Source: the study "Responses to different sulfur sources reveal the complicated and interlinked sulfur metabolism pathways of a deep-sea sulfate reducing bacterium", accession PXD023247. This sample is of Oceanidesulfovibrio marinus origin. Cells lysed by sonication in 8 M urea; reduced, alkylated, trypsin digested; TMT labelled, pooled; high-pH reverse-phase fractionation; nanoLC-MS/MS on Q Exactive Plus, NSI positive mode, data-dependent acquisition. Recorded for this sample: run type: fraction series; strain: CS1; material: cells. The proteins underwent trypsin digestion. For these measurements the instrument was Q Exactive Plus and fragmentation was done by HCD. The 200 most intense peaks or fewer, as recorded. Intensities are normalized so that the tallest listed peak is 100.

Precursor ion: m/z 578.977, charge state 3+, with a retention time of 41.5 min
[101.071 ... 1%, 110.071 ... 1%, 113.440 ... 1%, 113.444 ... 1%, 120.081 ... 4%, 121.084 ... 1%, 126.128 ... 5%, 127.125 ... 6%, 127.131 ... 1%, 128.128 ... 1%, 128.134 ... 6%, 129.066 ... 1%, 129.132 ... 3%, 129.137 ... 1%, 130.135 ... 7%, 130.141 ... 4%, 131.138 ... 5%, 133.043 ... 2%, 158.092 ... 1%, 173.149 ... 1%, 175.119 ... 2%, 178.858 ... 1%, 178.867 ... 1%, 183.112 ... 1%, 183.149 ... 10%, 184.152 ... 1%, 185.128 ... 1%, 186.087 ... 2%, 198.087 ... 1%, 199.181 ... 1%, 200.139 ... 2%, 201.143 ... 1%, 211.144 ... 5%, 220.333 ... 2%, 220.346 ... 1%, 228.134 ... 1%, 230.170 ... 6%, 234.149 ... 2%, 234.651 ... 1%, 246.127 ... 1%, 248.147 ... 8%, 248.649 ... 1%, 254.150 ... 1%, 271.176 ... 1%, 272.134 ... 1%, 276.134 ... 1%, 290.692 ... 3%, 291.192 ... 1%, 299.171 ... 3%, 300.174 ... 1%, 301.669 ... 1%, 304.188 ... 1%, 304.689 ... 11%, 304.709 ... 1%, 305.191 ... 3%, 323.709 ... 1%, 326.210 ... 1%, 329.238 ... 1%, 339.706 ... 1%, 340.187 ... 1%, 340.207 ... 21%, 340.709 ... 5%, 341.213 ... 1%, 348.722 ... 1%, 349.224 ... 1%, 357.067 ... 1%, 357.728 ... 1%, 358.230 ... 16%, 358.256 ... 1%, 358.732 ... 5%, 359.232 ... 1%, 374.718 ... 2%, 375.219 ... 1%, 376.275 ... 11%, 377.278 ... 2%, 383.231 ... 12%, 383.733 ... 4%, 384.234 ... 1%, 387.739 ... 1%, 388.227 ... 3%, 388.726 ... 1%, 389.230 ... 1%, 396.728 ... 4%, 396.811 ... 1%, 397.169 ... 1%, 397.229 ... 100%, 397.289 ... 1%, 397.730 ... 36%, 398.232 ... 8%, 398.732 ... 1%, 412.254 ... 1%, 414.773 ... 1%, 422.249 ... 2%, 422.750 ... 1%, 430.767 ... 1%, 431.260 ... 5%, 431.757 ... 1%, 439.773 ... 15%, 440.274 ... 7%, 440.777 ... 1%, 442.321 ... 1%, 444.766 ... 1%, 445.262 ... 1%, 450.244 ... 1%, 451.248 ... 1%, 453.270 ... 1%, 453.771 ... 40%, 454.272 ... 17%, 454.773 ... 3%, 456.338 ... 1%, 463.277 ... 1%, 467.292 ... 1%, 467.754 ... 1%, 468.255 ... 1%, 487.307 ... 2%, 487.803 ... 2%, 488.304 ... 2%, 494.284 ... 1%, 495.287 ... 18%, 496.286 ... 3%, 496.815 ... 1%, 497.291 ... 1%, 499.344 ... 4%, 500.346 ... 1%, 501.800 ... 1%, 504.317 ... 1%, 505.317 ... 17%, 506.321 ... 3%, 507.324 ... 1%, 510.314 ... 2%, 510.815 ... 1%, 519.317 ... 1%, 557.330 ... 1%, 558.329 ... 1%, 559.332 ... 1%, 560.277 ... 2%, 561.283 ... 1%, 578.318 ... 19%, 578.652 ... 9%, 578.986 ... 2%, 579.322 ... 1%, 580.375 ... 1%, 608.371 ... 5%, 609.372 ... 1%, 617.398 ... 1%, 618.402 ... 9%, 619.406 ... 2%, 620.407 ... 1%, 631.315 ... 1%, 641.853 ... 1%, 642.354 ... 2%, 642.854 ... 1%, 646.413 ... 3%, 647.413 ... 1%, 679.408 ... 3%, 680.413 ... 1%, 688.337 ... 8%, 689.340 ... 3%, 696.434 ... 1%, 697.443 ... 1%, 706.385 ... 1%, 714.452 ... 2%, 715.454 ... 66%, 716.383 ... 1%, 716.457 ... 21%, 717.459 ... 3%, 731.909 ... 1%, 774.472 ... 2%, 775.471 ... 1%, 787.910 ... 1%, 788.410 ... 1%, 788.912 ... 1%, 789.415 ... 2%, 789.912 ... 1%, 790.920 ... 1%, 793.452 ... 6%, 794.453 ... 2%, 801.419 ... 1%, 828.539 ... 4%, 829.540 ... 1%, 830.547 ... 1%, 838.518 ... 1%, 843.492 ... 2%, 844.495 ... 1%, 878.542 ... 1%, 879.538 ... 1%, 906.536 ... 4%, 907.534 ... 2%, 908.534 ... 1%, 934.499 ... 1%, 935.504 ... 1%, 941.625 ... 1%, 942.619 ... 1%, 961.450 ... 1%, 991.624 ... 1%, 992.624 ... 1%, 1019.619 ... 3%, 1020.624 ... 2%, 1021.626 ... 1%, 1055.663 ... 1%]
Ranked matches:
1) [+229.1629]-VLGFQC[+57.0215]IGAGDVNR (very likely)
Modified residues: a TMT 6/10/11-plex tag on the N-terminus and carbamidomethylation on C6
Monoisotopic mass: 1733.9086 Da
Bonds covered: 11 of 13
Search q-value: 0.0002
Precursor neutral mass: 1733.909 Da
Stretches of unproven order: G10-D11, V12-N13
Ion assignments: 175.119 (y1), 388.227 (y3), 560.277 (y5), 631.315 (y6), 688.337 (y7), 801.419 (y8), 961.450 (y9), 329.238 (b1), 442.321 (b2), 499.344 (b3), 646.413 (b4), 774.472 (b5), 934.499 (b6), 158.092 (y1-17), 272.134 (y2-17), 101.071 (imm. Q), 120.081 (imm. F), 133.043 (imm. C(cam)), 230.170 (whole tag), 126.128 (reporter ion), 127.125 (reporter ion), 127.131 (reporter ion), 128.128 (reporter ion), 128.134 (reporter ion), 129.132 (reporter ion), 129.137 (reporter ion), 130.135 (reporter ion), 130.141 (reporter ion), 131.138 (reporter ion), 121.084 (imm. F iso1), 389.230 (y3 iso1), 500.346 (b3 iso1), 561.283 (y5 iso1), 647.413 (b4 iso1), 689.340 (y7 iso1), 775.471 (b5 iso1), 935.504 (b6 iso1)
Looks chimeric with: [+229.1629]-GAHIANLLPLEK[+229.1629]/3 at m/z 578.69, with 358.230 (b2), 376.275 (y1), 495.287 (b3), 505.317 (y2), 608.371 (b4), 618.402 (y3), 679.408 (b5), 715.454 (y4), 793.452 (b6), 828.539 (y5), 906.536 (b7), 941.625 (y6), 1019.619 (b8), 1055.663 (y7)